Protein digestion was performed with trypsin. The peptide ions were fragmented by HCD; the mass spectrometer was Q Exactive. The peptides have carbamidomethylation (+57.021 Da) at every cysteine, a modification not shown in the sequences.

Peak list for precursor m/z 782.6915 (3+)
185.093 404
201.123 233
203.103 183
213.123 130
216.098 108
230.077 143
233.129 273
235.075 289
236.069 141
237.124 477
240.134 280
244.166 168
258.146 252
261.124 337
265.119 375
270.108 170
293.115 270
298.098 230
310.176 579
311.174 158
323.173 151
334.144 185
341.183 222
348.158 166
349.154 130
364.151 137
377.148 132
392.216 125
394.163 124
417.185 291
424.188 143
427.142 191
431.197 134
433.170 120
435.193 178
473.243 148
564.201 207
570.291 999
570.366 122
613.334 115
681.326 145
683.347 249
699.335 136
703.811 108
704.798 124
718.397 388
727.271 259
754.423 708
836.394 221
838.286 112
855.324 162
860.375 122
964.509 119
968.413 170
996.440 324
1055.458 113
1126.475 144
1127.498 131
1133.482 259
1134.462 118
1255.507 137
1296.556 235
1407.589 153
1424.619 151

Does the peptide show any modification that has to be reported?
None.

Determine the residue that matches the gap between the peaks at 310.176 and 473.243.
Gap: 163.067 | Match: tyrosine (Y) | Residue mass: 163.063

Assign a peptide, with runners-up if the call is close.
GVTTYEASIQYHCHEPYYK (near certain)

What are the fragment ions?
237.124 y(3)(2+), 240.134 b(3)-H2O, 258.146 b(3), 310.176 y(2), 341.183 b(4)-H2O, 364.151 int YEA, 394.163 int TYE, 424.188 int PYY, 427.142 int CHE, 473.243 y(3), 564.201 int HCHE, 570.291 y(4), 681.326 y(5)-H2O, 699.335 y(5), 703.811 y(10)-H2O(2+), 836.394 y(6), 996.440 y(7), 1133.482 y(8), 1296.556 y(9), 1407.589 y(10)-NH3, 1424.619 y(10)

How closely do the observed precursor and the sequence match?
We calculate m/z 782.6880, so the error is +4.4 ppm.